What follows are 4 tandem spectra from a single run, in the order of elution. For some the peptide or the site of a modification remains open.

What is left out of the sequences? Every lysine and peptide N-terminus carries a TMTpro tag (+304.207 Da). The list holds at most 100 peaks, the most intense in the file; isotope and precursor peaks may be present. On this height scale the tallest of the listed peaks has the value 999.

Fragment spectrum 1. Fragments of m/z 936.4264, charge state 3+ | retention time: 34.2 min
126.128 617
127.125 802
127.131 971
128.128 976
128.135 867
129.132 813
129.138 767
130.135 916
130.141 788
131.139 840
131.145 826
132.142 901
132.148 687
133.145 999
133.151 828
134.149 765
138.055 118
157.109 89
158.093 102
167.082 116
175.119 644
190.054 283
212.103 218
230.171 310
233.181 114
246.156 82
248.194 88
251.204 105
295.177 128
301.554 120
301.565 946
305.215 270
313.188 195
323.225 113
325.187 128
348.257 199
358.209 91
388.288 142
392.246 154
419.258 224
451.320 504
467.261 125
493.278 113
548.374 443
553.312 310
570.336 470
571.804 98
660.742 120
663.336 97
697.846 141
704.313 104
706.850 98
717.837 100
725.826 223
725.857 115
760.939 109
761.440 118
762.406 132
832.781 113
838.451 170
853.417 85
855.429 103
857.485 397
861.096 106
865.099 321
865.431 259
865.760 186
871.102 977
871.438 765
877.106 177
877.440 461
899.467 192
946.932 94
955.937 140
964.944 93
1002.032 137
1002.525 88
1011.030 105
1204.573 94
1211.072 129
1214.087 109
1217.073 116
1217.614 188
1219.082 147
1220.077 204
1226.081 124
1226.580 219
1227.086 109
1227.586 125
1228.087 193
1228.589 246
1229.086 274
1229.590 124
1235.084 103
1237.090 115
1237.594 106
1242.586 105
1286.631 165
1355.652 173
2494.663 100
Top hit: NTQGGHSRNS[Phospho]S[Phospho]GSSESSLPNLAR
P(correct): 55%
Next best: NTQGGHSRNS[Phospho]SGSS[Phospho]ESSLPNLAR 15%; NTQGGHSRNS[Phospho]SGS[Phospho]SESSLPNLAR 15%; none of these 15%
Too few site-determining ions to place the modification firmly.
Identified fragments under the best match: reporter ion 126.13 | reporter ion 127.13 | reporter ion 127.13 | reporter ion 128.13 | reporter ion 128.14 | reporter ion 129.13 | reporter ion 129.14 | reporter ion 130.14 | reporter ion 130.14 | reporter ion 131.14 | reporter ion 131.15 | reporter ion 132.14 | reporter ion 132.15 | reporter ion 133.15 | reporter ion 133.15 | reporter ion 134.15 | y1-H2O 157.11 | y1-NH3 158.09 | y1 175.12 | y2 246.16 | tag ion 305.22 | int LPN 325.19 | b1 419.26 | y5-NH3 553.31 | y5 570.34 | b8++ 571.80 | b10-H3PO4++ 663.34 | b5 762.41 | y8 857.49 | b6 899.47 | y12 1217.61 | y13-H3PO4 1286.63

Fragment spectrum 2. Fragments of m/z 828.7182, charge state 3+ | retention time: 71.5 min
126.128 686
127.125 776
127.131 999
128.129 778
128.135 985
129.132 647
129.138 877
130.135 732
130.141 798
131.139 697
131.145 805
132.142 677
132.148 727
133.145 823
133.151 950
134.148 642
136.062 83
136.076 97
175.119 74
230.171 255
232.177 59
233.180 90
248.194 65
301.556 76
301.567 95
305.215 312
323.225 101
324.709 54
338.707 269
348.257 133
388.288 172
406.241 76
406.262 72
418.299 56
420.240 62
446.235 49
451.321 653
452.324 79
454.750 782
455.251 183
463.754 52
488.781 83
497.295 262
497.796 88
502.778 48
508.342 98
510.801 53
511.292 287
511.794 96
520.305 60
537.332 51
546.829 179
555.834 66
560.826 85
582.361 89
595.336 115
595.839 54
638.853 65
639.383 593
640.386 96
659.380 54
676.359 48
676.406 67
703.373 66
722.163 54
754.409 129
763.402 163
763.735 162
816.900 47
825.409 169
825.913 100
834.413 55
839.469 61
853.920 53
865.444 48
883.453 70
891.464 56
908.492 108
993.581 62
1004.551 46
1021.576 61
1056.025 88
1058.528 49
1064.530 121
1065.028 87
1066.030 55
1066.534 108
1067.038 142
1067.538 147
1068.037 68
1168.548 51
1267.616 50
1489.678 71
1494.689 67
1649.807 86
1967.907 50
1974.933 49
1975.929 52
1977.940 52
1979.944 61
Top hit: TNRYS[Phospho]IVS[Phospho]SEEDGMK
P(correct): 50%
Next best: TNRYS[Phospho]IVSS[Phospho]EEDGMK 45%
Too few site-determining ions to place the modification firmly.
Identified fragments under the best match: reporter ion 126.13 | reporter ion 127.13 | reporter ion 127.13 | reporter ion 128.13 | reporter ion 128.14 | reporter ion 129.13 | reporter ion 129.14 | reporter ion 130.14 | reporter ion 130.14 | reporter ion 131.14 | reporter ion 131.15 | reporter ion 132.14 | reporter ion 132.15 | reporter ion 133.15 | reporter ion 133.15 | reporter ion 134.15 | imm(Y) 136.08 | tag ion 305.22 | b3++ 338.71 | b1 406.26 | b4++ 420.24 | y1 451.32 | y1 M+1 452.32 | b5-H3PO4++ 454.75 | b5-H3PO4++ M+1 455.25 | b6-H3PO4++ 511.29 | b6-H3PO4++ M+1 511.79 | b2 520.31 | b7-H3PO4++ 560.83 | y2 582.36 | y3 639.38 | y3 M+1 640.39 | b3-NH3 659.38 | b3 676.41 | y4 754.41 | b4 839.47 | y5-H2O 865.44 | y5 883.45 | b5-H3PO4 908.49 | b6-H3PO4 1021.58 | y8-H3PO4 1168.55 | y9-H3PO4 1267.62

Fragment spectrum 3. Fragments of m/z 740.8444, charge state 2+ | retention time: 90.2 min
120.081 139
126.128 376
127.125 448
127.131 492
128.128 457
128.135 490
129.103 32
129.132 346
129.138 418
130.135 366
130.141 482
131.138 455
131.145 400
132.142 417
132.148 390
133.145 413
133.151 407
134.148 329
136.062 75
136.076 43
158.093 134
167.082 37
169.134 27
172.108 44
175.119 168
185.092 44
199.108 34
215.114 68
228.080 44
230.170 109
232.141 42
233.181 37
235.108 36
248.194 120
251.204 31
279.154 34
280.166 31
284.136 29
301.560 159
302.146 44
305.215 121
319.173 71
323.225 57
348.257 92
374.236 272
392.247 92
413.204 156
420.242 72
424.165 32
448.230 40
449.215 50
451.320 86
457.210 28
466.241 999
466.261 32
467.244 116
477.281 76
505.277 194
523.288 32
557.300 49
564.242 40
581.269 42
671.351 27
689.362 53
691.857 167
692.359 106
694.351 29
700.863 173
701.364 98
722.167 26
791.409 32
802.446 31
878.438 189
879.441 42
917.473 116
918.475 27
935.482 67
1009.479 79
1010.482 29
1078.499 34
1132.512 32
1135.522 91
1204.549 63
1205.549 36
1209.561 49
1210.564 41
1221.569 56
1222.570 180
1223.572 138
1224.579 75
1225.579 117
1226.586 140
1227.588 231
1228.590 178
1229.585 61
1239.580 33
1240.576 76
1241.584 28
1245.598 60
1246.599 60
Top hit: S[Phospho]MPSLDFSGR
P(correct): 99%
Next best: none close
Chemical formula: C54[13C]7H99N14[15N]2O22PS | Error: -0.8 ppm | Matched intensity: 71%
Identified fragments: imm(F) 120.08 | reporter ion 126.13 | reporter ion 127.13 | reporter ion 127.13 | reporter ion 128.13 | reporter ion 128.14 | reporter ion 129.13 | reporter ion 129.14 | reporter ion 130.14 | reporter ion 130.14 | reporter ion 131.14 | reporter ion 131.15 | reporter ion 132.14 | reporter ion 132.15 | reporter ion 133.15 | reporter ion 133.15 | reporter ion 134.15 | y1-NH3 158.09 | y1 175.12 | y2-NH3 215.11 | y2 232.14 | y3-NH3 302.15 | tag ion 305.22 | y3 319.17 | int PSLD 413.20 | y4-H2O 448.23 | y4-NH3 449.22 | y4 466.24 | y4 M+1 467.24 | b2-H3PO4 505.28 | y5-NH3 564.24 | y5 581.27 | b4-H3PO4 689.36 | p-H3PO4++ 691.86 | p-H3PO4++ M+1 692.36 | y6 694.35 | b5-H3PO4 802.45 | y8 878.44 | y8 M+1 879.44 | b6-H3PO4 917.47 | b6-H3PO4 M+1 918.48 | y9 1009.48 | y9 M+1 1010.48

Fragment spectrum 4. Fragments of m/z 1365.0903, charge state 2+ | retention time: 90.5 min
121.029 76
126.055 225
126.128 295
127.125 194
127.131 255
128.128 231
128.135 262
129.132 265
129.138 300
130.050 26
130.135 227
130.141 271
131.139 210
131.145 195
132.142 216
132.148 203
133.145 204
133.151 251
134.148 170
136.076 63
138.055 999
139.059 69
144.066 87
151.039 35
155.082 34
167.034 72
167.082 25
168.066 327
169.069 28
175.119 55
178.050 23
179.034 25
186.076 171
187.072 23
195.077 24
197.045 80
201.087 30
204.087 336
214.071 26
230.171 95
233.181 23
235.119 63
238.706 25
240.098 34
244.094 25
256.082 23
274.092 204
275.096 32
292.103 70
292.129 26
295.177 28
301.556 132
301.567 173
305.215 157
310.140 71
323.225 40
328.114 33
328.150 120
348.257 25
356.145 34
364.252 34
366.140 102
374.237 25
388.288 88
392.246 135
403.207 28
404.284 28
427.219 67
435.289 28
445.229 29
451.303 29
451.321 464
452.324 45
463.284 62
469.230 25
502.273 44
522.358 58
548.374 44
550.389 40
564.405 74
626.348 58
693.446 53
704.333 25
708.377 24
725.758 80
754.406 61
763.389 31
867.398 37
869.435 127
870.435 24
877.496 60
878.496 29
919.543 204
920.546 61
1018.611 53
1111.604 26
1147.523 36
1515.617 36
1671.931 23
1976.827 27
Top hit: SAYQDYDS[Phospho]DS[Phospho]DVPEELK
P(correct): 90%
Next best: none close
Chemical formula: C99[13C]14H173N21[15N]4O48P2 | Error: -1.1 ppm | Matched intensity: 52%
Identified fragments: reporter ion 126.13 | reporter ion 127.13 | reporter ion 127.13 | reporter ion 128.13 | reporter ion 128.14 | reporter ion 129.13 | reporter ion 129.14 | reporter ion 130.14 | reporter ion 130.14 | reporter ion 131.14 | reporter ion 131.15 | reporter ion 132.14 | reporter ion 132.15 | reporter ion 133.15 | reporter ion 133.15 | reporter ion 134.15 | imm(Y) 136.08 | tag ion 305.22 | int PEE 356.15 | a1 364.25 | b1 392.25 | a2 435.29 | y1 451.32 | y1 M+1 452.32 | b2 463.28 | int PEEL 469.23 | y2 564.41 | b3 626.35 | y3 693.45 | b4 754.41 | b5 869.44 | b5 M+1 870.44 | y5 919.54 | y5 M+1 920.55 | y6 1018.61 | b7 1147.52

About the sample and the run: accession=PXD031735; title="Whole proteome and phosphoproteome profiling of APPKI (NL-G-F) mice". Organism(s): Mus musculus. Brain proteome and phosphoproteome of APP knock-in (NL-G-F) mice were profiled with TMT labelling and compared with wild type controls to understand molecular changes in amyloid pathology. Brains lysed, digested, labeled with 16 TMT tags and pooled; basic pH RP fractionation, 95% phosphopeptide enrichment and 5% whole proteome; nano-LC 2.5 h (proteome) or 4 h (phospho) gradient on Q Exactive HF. Experimental condition: material: brain. Proteins were cut into peptides with trypsin. MS/MS on Q Exactive HF, fragmentation by HCD.